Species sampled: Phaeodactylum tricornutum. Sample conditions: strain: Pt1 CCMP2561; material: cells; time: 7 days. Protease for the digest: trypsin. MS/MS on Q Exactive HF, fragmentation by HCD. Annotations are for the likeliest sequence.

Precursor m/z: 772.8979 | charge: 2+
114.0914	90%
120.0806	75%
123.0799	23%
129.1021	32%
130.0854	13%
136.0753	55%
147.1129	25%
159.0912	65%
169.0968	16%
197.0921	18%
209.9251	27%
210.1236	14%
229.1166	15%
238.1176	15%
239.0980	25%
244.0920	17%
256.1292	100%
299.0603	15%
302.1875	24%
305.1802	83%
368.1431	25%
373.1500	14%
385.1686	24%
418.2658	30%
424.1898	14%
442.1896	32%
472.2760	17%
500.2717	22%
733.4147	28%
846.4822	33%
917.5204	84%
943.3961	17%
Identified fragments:
mz,ion
256.1292,b2
114.0914,a1
917.5204,y9
305.1802,y3
159.0912,immonium W
846.4822,y8
129.1021,y1-H2O
442.1896,b4
418.2658,y4
733.4147,y7
147.1129,y1
368.1431,b3-NH3
239.0980,b2-NH3
385.1686,b3
244.0920,int. NE
238.1176,b2-H2O
229.1166,int. DI
424.1898,b4-H2O
373.1500,int. EGW
130.0854,y1-NH3
Assignment: (ac)-VNEGWALSDIIGTK [0.75]